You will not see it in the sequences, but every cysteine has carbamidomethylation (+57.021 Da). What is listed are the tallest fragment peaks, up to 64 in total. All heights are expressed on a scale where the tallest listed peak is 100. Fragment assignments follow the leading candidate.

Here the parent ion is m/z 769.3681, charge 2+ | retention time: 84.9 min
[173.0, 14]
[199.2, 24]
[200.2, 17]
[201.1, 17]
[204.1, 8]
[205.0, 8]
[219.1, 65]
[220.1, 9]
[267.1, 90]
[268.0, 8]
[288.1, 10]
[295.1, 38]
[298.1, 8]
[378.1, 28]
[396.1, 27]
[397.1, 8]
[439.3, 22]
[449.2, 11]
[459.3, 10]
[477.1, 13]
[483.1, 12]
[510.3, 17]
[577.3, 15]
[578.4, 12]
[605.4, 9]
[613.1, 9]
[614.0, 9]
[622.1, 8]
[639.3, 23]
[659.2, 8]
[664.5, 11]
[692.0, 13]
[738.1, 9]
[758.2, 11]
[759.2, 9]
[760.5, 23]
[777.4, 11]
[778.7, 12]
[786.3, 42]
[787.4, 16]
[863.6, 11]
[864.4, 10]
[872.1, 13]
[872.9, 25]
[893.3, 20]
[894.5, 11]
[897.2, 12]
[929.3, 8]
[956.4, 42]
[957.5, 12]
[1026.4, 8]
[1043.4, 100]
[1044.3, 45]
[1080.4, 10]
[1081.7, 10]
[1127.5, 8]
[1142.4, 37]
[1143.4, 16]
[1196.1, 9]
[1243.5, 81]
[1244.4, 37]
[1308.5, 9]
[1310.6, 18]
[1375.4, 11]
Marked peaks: 267.1 [a2]; 295.1 [b2]; 378.1 [b3-H2O]; 396.1 [b3]; 397.1 [b3 M+1]; 439.3 [y3]; 477.1 [b4-H2O]; 510.3 [y4]; 639.3 [y5 or b6]; 760.5 [p-H2O++]; 786.3 [y6]; 787.4 [y6 M+1]; 956.4 [y8]; 957.5 [y8 M+1]; 1026.4 [y9-NH3]; 1043.4 [y9]; 1044.3 [y9 M+1]; 1142.4 [y10]; 1143.4 [y10 M+1]; 1243.5 [y11]; 1244.4 [y11 M+1]
Assignment: YMTVSGIFEAYEK 99%
Chemical formula: C71H104N14O22S; Monoisotopic mass: 1536.7170 Da; Precursor mass error: +3.0 ppm; Intensity explained: 57%; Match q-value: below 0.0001; From protein: Electron transfer flavoprotein small subunit (HMPREF0389_00743, D6GPX0); Location: 185-197; Organism: Filifactor alocis; Neutral mass: 1536.722 Da

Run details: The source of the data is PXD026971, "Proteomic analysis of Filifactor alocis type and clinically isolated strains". The sample was taken from Filifactor alocis. Experimental condition: material: cells; medium: fastidious anaerobe agar; time: 3 days; extract: tryptic digest (PreOmics iST). Proteins were proteolysed with trypsin. Fragmentation by HCD; spectra measured on Orbitrap Fusion. Fragment masses are of low resolution, good to about 0.5 m/z.